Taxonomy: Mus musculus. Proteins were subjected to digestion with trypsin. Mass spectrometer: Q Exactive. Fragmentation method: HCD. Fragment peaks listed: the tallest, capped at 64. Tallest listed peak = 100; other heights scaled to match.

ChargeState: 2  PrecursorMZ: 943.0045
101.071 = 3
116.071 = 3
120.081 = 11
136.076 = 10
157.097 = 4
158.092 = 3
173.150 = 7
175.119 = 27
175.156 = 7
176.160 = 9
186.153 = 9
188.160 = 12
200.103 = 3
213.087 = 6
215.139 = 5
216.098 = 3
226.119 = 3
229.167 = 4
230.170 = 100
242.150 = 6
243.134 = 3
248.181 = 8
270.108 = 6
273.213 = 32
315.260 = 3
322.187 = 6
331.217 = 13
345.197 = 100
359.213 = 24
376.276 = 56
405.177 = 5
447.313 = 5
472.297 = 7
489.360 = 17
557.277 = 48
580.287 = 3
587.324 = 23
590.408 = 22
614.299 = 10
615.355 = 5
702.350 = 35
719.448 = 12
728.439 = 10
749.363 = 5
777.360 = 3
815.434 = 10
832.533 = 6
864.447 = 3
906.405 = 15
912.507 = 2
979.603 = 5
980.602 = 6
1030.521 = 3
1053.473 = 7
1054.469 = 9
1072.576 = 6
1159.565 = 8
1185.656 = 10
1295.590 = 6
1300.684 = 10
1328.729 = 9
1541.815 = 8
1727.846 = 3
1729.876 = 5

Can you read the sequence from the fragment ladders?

The uncharged mass of the precursor at m/z 943.0045 (2+) is 1883.994 Da.

y-ion ladder, read starting at the C-terminus, from H2O plus a proton (19.018):
y1 376.276: +357.258 = K(+229.16)
y2 489.360: +113.084 = L/I
y3 590.408: +101.048 = T
y4 719.448: +129.040 = E
y5 832.533: +113.085 = L/I
y6 979.603: +147.070 = F
y 1328.729: +349.126 = a gap that fits W + Y (order open)
MH+ - last y ion: 556.27 = a stretch of undetermined residues

The b series is read from the N-terminus and starts from a proton (1.007):
b1 345.197: +344.190 = D with the terminal +229.16
b3 557.277: +212.080 = a gap that fits D + P (order open)
b4 614.299: +57.022 = G
b5 777.360: +163.061 = Y
b6 906.405: +129.045 = E
b7 1053.473: +147.068 = F
b9 1295.590: +242.117 = a gap that fits E + L/I, or N + Q (order open)
Final b -> MH+ less water: 571.40 = a stretch of undetermined residues

Reading, N- to C-terminus: (+229.16)-D<gap 212.080>GYEFLETLK(+229.16) (unresolved stretches are given as masses). Any L could be I.

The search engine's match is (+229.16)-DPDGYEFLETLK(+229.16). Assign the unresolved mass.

PD accounts for the 212.080 gap (calc. 212.080).
Total: 1883.992 Da calculated, 1883.994 Da from the precursor.

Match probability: 99%
Peak annotations:
| m/z | ion |
|---|---|
| 120.081 | immonium F |
| 136.076 | immonium Y |
| 213.087 | int. PD |
| 215.139 | int. TL |
| 230.170 | cleaved tag |
| 243.134 | int. LE |
| 270.108 | int. PDG |
| 345.197 | b1 |
| 376.276 | y1 |
| 489.360 | y2 |
| 557.277 | b3 |
| 590.408 | y3 |
| 614.299 | b4 |
| 719.448 | y4 |
| 749.363 | a5 |
| 777.360 | b5 |
| 832.533 | y5 |
| 906.405 | b6 |
| 979.603 | y6 |
| 980.602 | y6 isotope |
| 1053.473 | b7 |
| 1054.469 | b7 isotope |
| 1295.590 | b9 |
| 1328.729 | y9 |